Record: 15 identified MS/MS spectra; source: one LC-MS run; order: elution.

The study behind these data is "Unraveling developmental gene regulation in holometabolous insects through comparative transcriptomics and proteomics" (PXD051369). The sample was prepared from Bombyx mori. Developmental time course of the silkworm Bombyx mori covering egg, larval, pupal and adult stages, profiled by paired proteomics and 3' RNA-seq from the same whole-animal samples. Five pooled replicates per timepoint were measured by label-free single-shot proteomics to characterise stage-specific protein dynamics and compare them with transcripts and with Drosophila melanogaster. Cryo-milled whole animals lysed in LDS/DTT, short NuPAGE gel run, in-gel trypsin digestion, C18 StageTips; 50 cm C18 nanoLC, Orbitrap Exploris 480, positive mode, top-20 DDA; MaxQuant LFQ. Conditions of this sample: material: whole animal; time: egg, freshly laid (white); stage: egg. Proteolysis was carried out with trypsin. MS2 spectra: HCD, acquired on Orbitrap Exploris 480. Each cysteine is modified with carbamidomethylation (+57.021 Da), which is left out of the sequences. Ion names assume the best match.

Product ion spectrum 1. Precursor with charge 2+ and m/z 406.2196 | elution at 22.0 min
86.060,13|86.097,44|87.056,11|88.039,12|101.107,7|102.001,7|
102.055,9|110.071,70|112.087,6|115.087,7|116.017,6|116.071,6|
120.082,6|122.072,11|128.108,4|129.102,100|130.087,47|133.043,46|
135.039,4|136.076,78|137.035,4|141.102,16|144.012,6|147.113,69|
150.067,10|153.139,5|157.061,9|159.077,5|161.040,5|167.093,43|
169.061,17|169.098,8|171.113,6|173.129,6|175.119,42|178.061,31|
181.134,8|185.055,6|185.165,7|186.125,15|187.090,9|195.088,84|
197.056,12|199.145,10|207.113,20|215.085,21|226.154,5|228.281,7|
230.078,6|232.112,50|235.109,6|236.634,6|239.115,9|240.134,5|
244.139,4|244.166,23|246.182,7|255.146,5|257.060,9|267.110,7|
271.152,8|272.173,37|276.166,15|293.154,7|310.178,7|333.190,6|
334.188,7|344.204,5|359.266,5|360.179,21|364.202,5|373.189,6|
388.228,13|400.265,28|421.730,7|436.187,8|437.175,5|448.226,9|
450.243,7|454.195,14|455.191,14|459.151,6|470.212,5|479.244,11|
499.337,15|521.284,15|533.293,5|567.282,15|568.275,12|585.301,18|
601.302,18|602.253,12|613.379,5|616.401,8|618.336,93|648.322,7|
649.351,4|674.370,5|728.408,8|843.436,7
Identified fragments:
y1 +K 147.113
y2 +P 244.166
y6 674.370
b2 +HT 239.115
b4 +TD 455.191
b5 +L 568.275
y1-H2O 129.102
y1-NH3 130.087
y2-H2O 226.154
b4-H2O 437.175
L/I immonium 86.097
D immonium 88.039
K immonium 101.107
H immonium 110.071
Rank 1: HTTDLPK [90%]
Calculated mass: 810.4236 Da

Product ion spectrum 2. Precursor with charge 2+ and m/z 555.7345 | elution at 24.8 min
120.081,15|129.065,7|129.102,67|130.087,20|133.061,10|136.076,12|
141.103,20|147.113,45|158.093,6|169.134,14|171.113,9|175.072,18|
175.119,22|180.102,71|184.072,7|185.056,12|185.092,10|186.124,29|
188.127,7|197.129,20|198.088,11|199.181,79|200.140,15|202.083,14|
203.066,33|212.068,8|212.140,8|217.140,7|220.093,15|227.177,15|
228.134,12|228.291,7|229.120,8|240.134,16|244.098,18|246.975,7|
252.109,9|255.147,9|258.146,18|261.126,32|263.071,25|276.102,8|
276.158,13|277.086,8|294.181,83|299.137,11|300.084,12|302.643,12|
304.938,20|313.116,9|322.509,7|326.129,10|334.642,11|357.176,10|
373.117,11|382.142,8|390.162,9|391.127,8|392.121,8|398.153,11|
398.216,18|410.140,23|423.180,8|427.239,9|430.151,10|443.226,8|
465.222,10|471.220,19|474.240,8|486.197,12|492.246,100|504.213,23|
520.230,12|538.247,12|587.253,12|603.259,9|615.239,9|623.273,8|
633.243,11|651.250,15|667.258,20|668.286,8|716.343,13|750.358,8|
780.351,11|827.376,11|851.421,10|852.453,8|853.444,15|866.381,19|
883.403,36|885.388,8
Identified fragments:
y1 +K 147.113
y2 +E 276.158
y4 +ED 520.230
y5 +M(ox) 667.258
y6 +L 780.351
b2 +DS 203.066
y1-H2O 129.102
y1-NH3 130.087
y2-H2O 258.146
b2-H2O 185.056
b3-H2O 313.116
a2 175.072
Rank 1: DSQLM(ox)EDEK [90%]
Calculated mass: 1109.4547 Da

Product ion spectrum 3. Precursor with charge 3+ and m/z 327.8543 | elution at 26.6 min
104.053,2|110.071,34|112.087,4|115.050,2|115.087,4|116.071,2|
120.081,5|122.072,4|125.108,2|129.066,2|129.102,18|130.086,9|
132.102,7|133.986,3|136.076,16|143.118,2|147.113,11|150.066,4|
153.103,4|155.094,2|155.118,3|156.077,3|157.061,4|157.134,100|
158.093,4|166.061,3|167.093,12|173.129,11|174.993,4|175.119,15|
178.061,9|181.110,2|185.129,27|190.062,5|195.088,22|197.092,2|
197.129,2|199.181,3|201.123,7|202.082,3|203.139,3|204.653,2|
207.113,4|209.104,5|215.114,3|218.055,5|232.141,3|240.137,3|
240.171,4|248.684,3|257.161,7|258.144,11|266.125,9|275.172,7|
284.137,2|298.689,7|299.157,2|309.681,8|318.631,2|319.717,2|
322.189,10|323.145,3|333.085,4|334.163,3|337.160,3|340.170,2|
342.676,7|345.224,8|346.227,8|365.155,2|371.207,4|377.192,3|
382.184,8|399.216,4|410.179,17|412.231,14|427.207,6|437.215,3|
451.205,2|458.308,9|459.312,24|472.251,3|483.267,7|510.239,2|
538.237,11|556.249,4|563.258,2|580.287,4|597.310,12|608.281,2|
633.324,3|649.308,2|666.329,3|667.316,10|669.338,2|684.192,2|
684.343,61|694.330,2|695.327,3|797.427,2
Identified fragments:
y1 +K 147.113
y2 +Q 275.172
y3 +H 412.231
y4 +A 483.267
y5 +N 597.310
y5++ 299.157
y6 +S 684.343
y6++ 342.676
y7 +L 797.427
y7++ 399.216
b2 +LA 185.129
y1-H2O 129.102
y1-NH3 130.086
y2-H2O 257.161
y2-NH3 258.144
y5-NH3 580.287
y6-H2O 666.329
y6-NH3 667.316
y6-NH3++ 334.163
a2 157.134
internal-LS-CO 173.129
internal-AH-CO 181.110
internal-LS 201.123
internal-SN 202.082
internal-AH 209.104
internal-HQ 266.125
internal-NAH 323.145
internal-AHQ 337.160
internal-SNAH 410.179
internal-NAHQ 451.205
H immonium 110.071
Rank 1: LALSNAHQK [99%]
Calculated mass: 980.5403 Da

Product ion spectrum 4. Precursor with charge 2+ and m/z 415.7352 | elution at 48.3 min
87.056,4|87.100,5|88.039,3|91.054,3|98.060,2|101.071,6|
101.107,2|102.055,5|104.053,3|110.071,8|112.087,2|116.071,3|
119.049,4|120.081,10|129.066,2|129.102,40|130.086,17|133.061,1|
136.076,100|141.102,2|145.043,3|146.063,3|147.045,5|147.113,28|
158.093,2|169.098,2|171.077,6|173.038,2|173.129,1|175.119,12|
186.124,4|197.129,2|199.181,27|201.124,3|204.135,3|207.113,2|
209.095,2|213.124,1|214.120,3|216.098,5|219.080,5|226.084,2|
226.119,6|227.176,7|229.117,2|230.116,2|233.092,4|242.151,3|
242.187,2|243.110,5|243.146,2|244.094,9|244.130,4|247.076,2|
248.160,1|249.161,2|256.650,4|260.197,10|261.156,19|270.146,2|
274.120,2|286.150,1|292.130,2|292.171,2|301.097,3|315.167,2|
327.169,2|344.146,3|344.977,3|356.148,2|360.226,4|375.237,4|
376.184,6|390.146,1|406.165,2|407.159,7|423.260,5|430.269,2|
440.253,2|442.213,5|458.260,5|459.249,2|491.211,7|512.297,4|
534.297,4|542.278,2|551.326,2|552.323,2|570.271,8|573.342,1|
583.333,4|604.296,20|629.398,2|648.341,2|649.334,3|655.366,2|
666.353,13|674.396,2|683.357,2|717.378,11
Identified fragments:
y1 +K 147.113
y2 +N 261.156
y3 +D 376.184
y4 +D 491.211
y5 +L 604.296
y6 +L 717.378
b2 +IL 227.176
y1-H2O 129.102
y1-NH3 130.086
y2-H2O 243.146
y2-NH3 244.130
b6-H2O 666.353
a2 199.181
internal-LDD 344.146
N immonium 87.056
D immonium 88.039
K immonium 101.107
Rank 1: ILLDDNK [98%]
Calculated mass: 829.4545 Da

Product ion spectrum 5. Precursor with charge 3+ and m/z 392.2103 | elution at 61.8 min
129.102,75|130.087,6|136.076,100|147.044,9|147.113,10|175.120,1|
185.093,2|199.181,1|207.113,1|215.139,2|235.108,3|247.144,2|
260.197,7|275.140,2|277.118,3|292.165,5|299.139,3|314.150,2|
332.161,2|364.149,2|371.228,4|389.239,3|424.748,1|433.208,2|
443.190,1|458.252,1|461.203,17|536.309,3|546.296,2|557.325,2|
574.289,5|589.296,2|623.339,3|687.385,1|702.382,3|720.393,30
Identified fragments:
y1 +K 147.113
y2 +I 260.197
y3 +E 389.239
y4 +F 536.309
y5 +S 623.339
y6 +P 720.393
y7++ +K 424.748
y1-H2O 129.102
y1-NH3 130.087
y3-H2O 371.228
y6-H2O 702.382
a2 299.139
internal-PS 185.093
internal-SF-CO 207.113
internal-SF 235.108
internal-FE 277.118
internal-YK 292.165
internal-PSF-H2O 314.150
internal-PSF 332.161
internal-SFE 364.149
internal-PSFE 461.203
internal-PSFEI 574.289
Y immonium 136.076
Rank 1: YYKPSFEIK [99%]
Calculated mass: 1173.6070 Da

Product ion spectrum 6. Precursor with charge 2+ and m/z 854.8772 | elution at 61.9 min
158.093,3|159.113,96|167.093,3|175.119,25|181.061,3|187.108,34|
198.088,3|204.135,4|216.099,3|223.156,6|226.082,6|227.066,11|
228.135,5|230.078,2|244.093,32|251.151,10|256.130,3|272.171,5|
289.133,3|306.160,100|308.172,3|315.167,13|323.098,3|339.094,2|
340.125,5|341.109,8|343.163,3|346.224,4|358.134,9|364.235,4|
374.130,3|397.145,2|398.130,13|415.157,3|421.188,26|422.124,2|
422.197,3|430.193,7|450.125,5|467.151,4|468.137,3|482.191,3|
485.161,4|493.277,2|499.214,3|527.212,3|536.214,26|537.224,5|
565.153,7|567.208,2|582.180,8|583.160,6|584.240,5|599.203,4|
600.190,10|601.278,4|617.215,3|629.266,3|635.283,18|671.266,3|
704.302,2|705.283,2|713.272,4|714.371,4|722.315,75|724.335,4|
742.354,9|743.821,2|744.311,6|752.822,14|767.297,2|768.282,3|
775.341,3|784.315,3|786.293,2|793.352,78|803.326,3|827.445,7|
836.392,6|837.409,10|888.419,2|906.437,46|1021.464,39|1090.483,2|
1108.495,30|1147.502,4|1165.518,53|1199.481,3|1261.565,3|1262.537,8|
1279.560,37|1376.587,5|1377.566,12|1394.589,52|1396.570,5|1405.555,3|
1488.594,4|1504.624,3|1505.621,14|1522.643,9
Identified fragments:
y1 +R 175.119
y2 +M 306.160
y3 +D 421.188
y4 +D 536.214
y5 +V 635.283
y6 +S 722.315
y7 +A 793.352
y8 +L 906.437
y9 +D 1021.464
y10 +S 1108.495
y11 +G 1165.518
y12 +N 1279.560
y13 +D 1394.589
y14 +Q 1522.643
b2 +SV 187.108
b3 +Q 315.167
b4 +D 430.193
b8 803.326
y1-NH3 158.093
y2-NH3 289.133
y6-H2O 704.302
y6-NH3 705.283
y7-H2O 775.341
y8-H2O 888.419
y10-H2O 1090.483
y11-H2O 1147.502
y12-NH3 1262.537
y13-H2O 1376.587
y13-NH3 1377.566
y14-H2O 1504.624
y14-NH3 1505.621
y14-H2O++ 752.822
b5-NH3 527.212
b7-NH3 671.266
b8-NH3 786.293
a2 159.113
internal-QD-CO 216.099
internal-VQ 228.135
internal-DN 230.078
internal-QD 244.093
internal-VQD 343.163
internal-QDN 358.134
internal-DNGS 374.130
internal-QDNG 415.157
Rank 1: SVQDNGSDLASVDDMR [99%]
Calculated mass: 1707.7370 Da

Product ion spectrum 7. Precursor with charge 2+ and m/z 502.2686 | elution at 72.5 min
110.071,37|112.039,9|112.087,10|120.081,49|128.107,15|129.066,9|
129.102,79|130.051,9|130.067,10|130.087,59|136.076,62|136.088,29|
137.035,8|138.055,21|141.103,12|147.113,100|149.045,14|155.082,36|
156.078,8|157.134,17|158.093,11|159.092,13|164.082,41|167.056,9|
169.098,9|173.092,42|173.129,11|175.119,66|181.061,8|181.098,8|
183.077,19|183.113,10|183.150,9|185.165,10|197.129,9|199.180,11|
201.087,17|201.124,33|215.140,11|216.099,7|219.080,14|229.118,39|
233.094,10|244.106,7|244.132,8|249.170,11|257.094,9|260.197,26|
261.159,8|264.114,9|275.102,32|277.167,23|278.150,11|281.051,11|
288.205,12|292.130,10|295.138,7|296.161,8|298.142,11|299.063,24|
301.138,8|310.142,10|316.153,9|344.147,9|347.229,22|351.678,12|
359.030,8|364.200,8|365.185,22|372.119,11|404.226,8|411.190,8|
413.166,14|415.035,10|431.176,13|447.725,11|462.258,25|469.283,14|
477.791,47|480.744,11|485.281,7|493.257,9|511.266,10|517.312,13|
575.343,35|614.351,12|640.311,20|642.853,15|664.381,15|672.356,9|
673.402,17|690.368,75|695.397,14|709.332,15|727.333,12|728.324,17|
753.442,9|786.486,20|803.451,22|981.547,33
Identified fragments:
y1 +K 147.113
y2 +I 260.197
y3 +S 347.229
y4 +D 462.258
y5 +L 575.343
y6 +D 690.368
y7 +L 803.451
b2 +EA 201.087
y1-H2O 129.102
y1-NH3 130.087
y6-H2O 672.356
b2-H2O 183.077
b3-H2O 296.161
b4-H2O 411.190
a2 173.092
internal-LDS-H2O 298.142
internal-LDS 316.153
internal-DLD 344.147
internal-DLDS 431.176
Rank 1: EALDLDSIK [99%]
Calculated mass: 1002.5233 Da

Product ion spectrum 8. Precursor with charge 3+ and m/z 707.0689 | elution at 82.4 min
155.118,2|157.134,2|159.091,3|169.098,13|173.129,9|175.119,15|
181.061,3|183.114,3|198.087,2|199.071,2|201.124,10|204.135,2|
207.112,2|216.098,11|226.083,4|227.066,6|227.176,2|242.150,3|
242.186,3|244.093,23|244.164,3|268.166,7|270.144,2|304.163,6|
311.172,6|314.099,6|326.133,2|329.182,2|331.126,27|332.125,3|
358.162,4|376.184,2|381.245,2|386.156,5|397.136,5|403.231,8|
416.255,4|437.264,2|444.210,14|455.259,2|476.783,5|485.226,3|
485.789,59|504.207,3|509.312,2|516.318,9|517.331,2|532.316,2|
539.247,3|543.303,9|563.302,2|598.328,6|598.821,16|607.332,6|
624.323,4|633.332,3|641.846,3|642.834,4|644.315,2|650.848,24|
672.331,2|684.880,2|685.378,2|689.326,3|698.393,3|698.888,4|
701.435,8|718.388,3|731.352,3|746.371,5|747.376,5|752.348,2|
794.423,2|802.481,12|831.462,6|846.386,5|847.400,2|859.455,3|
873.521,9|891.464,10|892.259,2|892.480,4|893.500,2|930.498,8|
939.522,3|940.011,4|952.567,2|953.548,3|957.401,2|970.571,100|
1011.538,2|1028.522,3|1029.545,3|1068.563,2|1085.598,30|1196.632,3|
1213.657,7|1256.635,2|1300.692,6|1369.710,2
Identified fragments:
y6 794.423
y7 +P 891.464
y8 +H 1028.522
y10 +EV 1256.635
y11 +I 1369.710
y16++ 939.522
b2 +IK 242.186
y16-H2O++ 930.498
Rank 1: IKPAVLQIEVHPYLNQEK [90%]
Calculated mass: 2118.1837 Da

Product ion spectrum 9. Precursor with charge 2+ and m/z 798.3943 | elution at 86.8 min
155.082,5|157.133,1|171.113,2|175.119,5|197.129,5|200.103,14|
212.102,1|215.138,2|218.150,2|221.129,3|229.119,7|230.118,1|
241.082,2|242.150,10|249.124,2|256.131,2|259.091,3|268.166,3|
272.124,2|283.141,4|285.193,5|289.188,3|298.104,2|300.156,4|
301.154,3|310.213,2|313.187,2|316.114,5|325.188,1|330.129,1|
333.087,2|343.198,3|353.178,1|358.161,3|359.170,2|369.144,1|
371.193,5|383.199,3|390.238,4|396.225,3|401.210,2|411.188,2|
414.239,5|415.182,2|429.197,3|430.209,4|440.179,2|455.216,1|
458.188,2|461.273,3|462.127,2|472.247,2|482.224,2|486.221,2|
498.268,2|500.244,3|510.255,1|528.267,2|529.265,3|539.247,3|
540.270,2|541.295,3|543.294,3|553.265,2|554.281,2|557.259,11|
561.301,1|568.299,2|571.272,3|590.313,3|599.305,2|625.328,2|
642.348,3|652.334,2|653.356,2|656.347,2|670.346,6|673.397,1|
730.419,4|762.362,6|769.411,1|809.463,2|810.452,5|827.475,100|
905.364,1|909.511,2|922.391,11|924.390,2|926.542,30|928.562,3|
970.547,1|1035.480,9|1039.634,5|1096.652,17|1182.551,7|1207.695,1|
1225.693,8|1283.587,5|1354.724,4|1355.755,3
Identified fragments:
y2 +AK 218.150
y3 +A 289.188
y4 +T 390.238
y5 +A 461.273
y6 +E 590.313
y8 +GD 762.362
y9 +C 922.391
y10 +L 1035.480
y11 +F 1182.551
y12 +T 1283.587
b3 +AGA 200.103
b4 +L 313.187
b5 +T 414.239
b6 +F 561.301
y9-NH3 905.364
b5-H2O 396.225
b6-H2O 543.294
a4 285.193
Rank 1: AGALTFLCGDEATAAK [99%]
Calculated mass: 1594.7661 Da

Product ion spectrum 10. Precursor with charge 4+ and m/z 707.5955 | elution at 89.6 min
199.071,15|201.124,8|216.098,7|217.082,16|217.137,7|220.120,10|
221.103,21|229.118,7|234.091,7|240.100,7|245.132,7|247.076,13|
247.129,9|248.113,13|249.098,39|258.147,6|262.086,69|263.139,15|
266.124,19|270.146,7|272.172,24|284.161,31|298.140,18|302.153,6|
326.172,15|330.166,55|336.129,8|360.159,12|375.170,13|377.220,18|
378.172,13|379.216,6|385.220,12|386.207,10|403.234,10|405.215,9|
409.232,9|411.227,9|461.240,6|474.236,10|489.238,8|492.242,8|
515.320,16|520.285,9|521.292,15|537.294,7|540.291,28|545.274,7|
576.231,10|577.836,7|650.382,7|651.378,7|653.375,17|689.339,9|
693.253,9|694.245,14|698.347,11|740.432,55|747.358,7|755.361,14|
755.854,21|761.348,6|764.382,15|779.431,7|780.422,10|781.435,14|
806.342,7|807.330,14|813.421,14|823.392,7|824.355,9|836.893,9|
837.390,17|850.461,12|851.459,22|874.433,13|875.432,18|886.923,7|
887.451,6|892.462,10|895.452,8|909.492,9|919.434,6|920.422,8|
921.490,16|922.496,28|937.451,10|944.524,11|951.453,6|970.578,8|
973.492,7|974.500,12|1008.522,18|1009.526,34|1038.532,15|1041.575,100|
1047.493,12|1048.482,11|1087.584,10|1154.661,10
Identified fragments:
y3 +QQK 403.234
y4 +H 540.291
y5 +I 653.375
y6 +Q 781.435
y7 +Q 909.492
y8 +E 1038.532
y13++ 813.421
b2 +QH 266.124
b7 824.355
y2-NH3 258.147
y3-H2O 385.220
y3-NH3 386.207
y7-NH3 892.462
b2-H2O 248.113
b2-NH3 249.098
b3-NH3 336.129
b6-H2O 693.253
b6-NH3 694.245
b7-H2O 806.342
b7-NH3 807.330
b8-H2O 919.434
b8-NH3 920.422
b9-H2O 1047.493
b9-NH3 1048.482
b13-H2O++ 755.361
b13-NH3++ 755.854
b14-H2O++ 836.893
b14-NH3++ 837.390
b15-NH3++ 886.923
internal-PLD 326.172
internal-PLDY 489.238
Rank 1: QHSQDDIIQHPLDYVEQQIHQQK [90%]
Calculated mass: 2826.3685 Da

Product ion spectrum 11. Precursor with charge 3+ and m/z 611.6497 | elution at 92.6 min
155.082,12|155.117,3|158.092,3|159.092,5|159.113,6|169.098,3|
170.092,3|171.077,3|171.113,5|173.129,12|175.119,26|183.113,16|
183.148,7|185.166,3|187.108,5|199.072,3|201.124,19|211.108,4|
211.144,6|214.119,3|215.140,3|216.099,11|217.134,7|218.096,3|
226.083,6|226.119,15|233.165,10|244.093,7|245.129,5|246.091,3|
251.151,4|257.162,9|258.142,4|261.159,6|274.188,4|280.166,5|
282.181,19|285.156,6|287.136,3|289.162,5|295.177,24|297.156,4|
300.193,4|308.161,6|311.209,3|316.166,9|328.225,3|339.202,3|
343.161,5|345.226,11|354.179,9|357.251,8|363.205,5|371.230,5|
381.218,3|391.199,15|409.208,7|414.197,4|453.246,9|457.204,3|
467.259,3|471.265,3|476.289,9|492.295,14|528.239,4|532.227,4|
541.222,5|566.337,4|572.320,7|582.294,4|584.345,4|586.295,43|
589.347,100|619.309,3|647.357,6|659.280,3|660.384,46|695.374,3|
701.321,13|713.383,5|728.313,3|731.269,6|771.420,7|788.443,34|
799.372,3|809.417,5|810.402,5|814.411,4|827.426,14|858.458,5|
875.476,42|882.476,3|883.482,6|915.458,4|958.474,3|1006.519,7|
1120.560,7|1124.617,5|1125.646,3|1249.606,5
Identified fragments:
y1 +R 175.119
y2 +V 274.188
y3 +A 345.226
y4 +F 492.295
y5 +P 589.347
y5++ 295.177
y6 +A 660.384
y7 +Q 788.443
y8 +S 875.476
y9 +M 1006.519
y10 +N 1120.560
y11 +E 1249.606
b2 +IS 201.124
b3 +V 300.193
b4 +A 371.230
b7 +GGV 584.345
b8 +E 713.383
b9 +N 827.426
b10 +M 958.474
y1-NH3 158.092
y2-NH3 257.162
y5-NH3 572.320
y7-NH3 771.420
b2-H2O 183.113
b3-H2O 282.181
b6-H2O 467.259
b8-H2O 695.374
b9-H2O 809.417
b9-NH3 810.402
a2 173.129
internal-SV-CO 159.113
internal-AP 169.098
internal-VA 171.113
internal-SV 187.108
internal-GGV 214.119
internal-SQ 216.099
internal-PF-CO 217.134
internal-NM-CO 218.096
internal-EN-H2O 226.083
internal-EN 244.093
internal-PF 245.129
internal-NM 246.091
internal-VAGG 285.156
internal-SQA 287.136
internal-QAP 297.156
internal-APF 316.166
internal-VEN 343.161
Rank 1: ISVAGGVENMSQAPFAVR [99%]
Calculated mass: 1831.9251 Da

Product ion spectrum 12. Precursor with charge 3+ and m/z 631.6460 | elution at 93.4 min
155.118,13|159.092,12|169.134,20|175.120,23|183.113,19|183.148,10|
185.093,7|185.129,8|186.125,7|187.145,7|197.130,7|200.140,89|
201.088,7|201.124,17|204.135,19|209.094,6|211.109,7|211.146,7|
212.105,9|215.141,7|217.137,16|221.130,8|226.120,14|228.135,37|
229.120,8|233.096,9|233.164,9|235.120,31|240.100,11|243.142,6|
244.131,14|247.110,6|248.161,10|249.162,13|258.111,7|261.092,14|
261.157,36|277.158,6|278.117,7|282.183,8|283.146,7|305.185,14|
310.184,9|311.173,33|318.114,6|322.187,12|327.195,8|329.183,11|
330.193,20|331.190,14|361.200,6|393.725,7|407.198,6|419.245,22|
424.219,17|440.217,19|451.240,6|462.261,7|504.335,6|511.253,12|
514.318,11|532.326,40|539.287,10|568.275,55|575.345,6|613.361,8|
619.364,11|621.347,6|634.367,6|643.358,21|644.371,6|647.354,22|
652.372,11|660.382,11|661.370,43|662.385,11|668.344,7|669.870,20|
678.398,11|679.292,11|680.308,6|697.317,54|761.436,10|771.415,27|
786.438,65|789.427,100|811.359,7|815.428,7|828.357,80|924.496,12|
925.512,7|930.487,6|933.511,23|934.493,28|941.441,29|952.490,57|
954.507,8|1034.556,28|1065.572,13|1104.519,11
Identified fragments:
y2 +NK 261.157
y3 +Y 424.219
y4 +S 511.253
y5 +G 568.275
y6 +E 697.317
y7 +M 828.357
y8 +L 941.441
b2 +HP 235.120
b4 +LA 419.245
b5 +L 532.326
b6 +E 661.370
b6++ 331.190
b7 +Q 789.427
b8 +Y 952.490
b9 +L 1065.572
y2-NH3 244.131
y3-NH3 407.198
b3-H2O 330.193
b5-H2O 514.318
b6-H2O 643.358
b7-H2O 771.415
a5 504.335
a7 761.436
a8 924.496
internal-PL-CO 183.148
internal-LA 185.129
internal-PL 211.146
internal-ME-CO 233.096
internal-EQ-H2O 240.100
internal-YL-CO 249.162
internal-EQ 258.111
internal-ME 261.092
internal-YL 277.158
internal-YN 278.117
internal-PLA 282.183
internal-MEG 318.114
internal-PLALEQ 652.372
Rank 1: HPLALEQYLMEGSYNK [99%]
Calculated mass: 1891.9138 Da

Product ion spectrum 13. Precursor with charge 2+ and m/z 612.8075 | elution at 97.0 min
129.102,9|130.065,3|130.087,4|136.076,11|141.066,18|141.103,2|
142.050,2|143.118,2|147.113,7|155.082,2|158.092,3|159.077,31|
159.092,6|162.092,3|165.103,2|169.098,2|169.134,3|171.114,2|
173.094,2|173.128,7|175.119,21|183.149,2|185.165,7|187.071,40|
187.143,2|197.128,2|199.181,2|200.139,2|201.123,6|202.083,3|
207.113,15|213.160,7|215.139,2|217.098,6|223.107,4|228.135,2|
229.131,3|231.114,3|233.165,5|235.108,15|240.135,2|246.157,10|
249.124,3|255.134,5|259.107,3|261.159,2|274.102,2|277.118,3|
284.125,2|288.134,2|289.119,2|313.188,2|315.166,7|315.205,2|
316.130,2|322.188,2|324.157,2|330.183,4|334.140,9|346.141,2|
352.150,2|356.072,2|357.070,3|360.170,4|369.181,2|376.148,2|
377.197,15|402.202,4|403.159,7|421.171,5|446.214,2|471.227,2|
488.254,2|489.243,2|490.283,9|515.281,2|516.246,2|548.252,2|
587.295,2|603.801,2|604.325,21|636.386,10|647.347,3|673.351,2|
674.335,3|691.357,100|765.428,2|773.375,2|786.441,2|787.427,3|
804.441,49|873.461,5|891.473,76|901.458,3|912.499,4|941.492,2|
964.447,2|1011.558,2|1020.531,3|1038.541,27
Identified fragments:
y1 +R 175.119
y2 +A 246.157
y3 +M 377.197
y4 +L 490.283
y5 +N 604.325
y6 +S 691.357
y7 +L 804.441
y8 +S 891.473
y9 +F 1038.541
b2 +GE 187.071
b3 +F 334.140
b4 +S 421.171
y1-NH3 158.092
y2-NH3 229.131
y3-NH3 360.170
y5-NH3 587.295
y6-H2O 673.351
y6-NH3 674.335
y8-H2O 873.461
y9-H2O 1020.531
b3-H2O 316.130
b4-H2O 403.159
b5-H2O 516.246
a2 159.077
p-H2O++ 603.801
internal-SL-CO 173.128
internal-NL-CO 200.139
internal-SL 201.123
internal-SN 202.083
internal-FS-CO 207.113
internal-FS-H2O 217.098
internal-NL 228.135
internal-FS 235.108
internal-EF-CO 249.124
internal-EF-H2O 259.107
internal-EF 277.118
internal-LSN 315.166
Rank 1: GEFSLSNLMAR [99%]
Calculated mass: 1223.5969 Da

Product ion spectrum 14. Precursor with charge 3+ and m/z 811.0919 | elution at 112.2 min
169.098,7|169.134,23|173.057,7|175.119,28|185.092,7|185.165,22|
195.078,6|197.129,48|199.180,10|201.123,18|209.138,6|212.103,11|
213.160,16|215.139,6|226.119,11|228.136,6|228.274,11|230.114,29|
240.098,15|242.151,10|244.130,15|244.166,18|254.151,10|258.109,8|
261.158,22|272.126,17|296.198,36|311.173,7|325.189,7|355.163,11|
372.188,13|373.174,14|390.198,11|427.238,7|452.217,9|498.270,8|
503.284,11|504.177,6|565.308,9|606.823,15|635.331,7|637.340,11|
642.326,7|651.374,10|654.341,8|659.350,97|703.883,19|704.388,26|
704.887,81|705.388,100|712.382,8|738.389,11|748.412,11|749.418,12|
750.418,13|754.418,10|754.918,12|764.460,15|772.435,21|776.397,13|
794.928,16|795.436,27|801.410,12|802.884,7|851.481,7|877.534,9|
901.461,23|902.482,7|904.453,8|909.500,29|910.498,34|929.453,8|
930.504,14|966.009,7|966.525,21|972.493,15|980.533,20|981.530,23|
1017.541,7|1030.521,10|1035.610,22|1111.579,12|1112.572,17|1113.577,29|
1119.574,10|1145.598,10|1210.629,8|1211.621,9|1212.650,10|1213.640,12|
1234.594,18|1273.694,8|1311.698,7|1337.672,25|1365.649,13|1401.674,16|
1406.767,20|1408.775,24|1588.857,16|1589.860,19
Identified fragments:
y2 +NK 261.158
y3 +E 390.198
y4 +I 503.284
y6 +SW 776.397
y7 +Q 904.453
y8 +I 1017.541
y9 +Q 1145.598
y10 +K 1273.694
y10++ 637.340
y13 +PAF 1588.857
y13++ 794.928
y14++ +L 851.481
y16++ +GT 930.504
y17++ +A 966.009
b2 +DG 173.057
b3 +V 272.126
b4 +T 373.174
y3-H2O 372.188
b4-H2O 355.163
b13-NH3++ 635.331
a3 244.130
y13++ 13C 795.436
y13 13C 1589.860
Rank 1: DGVTQAGTLPAFKQIQSWIENK [90%]
Calculated mass: 2430.2543 Da

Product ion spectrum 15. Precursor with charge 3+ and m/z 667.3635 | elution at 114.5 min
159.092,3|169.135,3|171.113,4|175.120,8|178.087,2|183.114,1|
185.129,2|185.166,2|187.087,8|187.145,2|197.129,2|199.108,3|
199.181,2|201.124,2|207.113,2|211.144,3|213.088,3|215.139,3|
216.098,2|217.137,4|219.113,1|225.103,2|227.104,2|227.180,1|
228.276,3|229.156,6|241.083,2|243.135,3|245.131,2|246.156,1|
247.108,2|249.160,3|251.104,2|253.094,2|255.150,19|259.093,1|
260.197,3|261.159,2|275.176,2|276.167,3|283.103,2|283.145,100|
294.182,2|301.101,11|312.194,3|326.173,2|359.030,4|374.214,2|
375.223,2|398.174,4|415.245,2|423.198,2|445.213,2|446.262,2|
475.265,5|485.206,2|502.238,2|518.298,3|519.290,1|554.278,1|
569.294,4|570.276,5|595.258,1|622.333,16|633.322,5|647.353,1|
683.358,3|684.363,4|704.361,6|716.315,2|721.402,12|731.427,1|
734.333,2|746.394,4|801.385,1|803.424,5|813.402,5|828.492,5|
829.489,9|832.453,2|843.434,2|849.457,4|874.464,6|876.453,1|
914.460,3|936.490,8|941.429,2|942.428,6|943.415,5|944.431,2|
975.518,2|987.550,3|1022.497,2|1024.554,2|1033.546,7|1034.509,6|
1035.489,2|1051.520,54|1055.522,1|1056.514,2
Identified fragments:
y1 +R 175.120
y2 +T 276.167
y4 +LE 518.298
y5 +D 633.322
y6 +A 704.361
y7 +V 803.424
y8 +A 874.464
y9 +L 987.550
b2 +LM 245.131
b4 +AE 445.213
b8 843.434
b9 +A 914.460
a2 217.137
Rank 1: LMAEIAVDAVLAVADLETR [90%]
Calculated mass: 1999.0660 Da